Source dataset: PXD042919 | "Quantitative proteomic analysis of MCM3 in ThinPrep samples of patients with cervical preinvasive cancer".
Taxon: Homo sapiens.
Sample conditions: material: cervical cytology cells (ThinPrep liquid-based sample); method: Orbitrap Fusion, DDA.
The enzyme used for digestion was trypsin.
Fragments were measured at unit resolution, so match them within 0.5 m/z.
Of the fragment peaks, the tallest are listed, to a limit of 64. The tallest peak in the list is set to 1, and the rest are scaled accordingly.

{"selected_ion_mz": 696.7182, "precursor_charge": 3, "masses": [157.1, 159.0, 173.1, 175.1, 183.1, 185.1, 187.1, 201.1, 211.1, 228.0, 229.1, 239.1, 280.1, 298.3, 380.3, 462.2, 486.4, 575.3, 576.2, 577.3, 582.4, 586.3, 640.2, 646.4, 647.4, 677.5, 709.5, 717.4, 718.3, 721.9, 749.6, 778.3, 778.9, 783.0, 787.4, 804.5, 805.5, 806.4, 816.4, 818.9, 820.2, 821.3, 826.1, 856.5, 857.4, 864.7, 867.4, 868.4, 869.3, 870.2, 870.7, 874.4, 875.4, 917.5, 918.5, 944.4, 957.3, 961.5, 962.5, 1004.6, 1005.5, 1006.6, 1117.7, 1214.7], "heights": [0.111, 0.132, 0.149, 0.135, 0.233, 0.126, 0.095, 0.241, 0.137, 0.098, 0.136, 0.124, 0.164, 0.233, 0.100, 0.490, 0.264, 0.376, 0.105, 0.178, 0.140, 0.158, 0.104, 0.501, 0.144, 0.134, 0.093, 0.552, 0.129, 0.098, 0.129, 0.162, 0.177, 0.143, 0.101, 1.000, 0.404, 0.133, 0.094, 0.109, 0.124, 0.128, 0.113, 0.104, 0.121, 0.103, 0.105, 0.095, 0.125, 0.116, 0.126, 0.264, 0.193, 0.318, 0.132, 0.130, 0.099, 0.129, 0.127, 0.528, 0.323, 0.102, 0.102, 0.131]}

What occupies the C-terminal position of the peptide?
Arginine, i.e. R.

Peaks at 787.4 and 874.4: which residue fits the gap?
Gap: 87.0 | Match: serine (S) | Residue mass: 87.0

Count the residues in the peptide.
19 residues in total.

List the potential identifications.
1) HKNIFFSPLSLSAALGMVR	0.99

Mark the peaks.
{"157.1": "y1-H2O", "175.1": "y1", "380.3": "b3", "462.2": "y4", "486.4": "b8^2+", "575.3": "y5", "576.2": "y5 isotope", "586.3": "b10^2+", "646.4": "y6", "647.4": "y6 isotope", "677.5": "b12-H2O^2+", "717.4": "y7", "718.3": "y7 isotope", "721.9": "b13^2+", "787.4": "b6", "804.5": "y8", "805.5": "y8 isotope", "856.5": "b7-H2O", "857.4": "b7-NH3", "874.4": "b7", "917.5": "y9", "918.5": "y9 isotope", "1004.6": "y10", "1005.5": "y10 isotope", "1117.7": "y11", "1214.7": "y12"}

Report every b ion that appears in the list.
b3, b6, b7, b8, b10 and b13.

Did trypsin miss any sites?
missed=1; after K2.

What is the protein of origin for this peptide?
Serpin B12 (SERPINB12, Q96P63), residues 25 to 43.

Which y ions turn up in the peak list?
y1, y4, y5, y6, y7, y8, y9, y10, y11 and y12.